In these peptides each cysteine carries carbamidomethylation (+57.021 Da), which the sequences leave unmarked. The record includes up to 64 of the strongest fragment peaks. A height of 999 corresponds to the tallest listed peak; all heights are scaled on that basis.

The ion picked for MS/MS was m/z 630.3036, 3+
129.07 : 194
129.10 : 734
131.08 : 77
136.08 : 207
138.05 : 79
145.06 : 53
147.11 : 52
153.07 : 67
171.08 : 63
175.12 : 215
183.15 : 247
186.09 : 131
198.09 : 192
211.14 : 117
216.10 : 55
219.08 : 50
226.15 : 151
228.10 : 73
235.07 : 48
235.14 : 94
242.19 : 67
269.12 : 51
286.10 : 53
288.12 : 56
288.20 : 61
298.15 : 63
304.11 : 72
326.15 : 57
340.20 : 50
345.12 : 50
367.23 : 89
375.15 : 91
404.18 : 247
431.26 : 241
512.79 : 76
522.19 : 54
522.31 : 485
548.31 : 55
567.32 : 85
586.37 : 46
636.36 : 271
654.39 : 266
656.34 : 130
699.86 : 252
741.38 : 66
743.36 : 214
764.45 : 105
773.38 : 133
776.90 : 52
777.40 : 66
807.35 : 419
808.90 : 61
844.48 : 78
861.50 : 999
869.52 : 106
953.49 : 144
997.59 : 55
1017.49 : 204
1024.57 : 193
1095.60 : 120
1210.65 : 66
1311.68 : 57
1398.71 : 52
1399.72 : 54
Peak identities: 175.12 is y1+, 288.20 is y2+, 522.31 is y4+, 636.36 is y5+, 764.45 is y6+, 861.50 is y7+, 431.26 is y7++, 1024.57 is y8+, 512.79 is y8++, 1095.60 is y9+, 548.31 is y9++, 1311.68 is y11+, 656.34 is y11++, 1398.71 is y12+, 699.86 is y12++, 773.38 is y13++, 808.90 is y14++, 129.07 is b2+, 186.09 is b3+, 844.48 is y7-NH3+, 741.38 is y13-CH4SO++, 776.90 is y14-CH4SO++, 326.15 is b5-H2O+, 145.06 is internal GS, 198.09 is internal AGS-H2O, 216.10 is internal AGS, 219.08 is internal AM(ox), 226.15 is internal PK, 235.07 is internal M(ox)S, 286.10 is internal STD-H2O, 288.12 is internal TDA, 304.11 is internal STD, 340.20 is internal PKN, 375.15 is internal STDA, 136.08 is Y immonium, 777.40 is y14-CH4SO++ 13C, 1399.72 is y12+ 13C
Possible peptides:
* GAGSAM(ox)STDAYPKNPHLR	0.99
Modifications: oxidation on M6
Formula: C79H125N25O27S
Theoretical neutral mass: 1887.8897 Da
Intensity explained: 58%
Bond coverage: 14 of 17
Protein match: Synaptosomal-associated protein 29 (SNAP29, O95721)
Protein positions: 179-196
Measured neutral mass: 1887.889 Da
Residues whose order the peaks leave open: G1-A2, T8-D9, P15-H16

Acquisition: Taxonomy: Homo sapiens. Sample conditions: clinical group: histologically normal; time: fetal; material: ovary; extract: basic reversed-phase peptide fractionation; method: basic reversed-phase fractionation, LTQ Orbitrap Elite; fraction: 13. Protein digestion was performed with trypsin. Note that fragmentation was by HCD.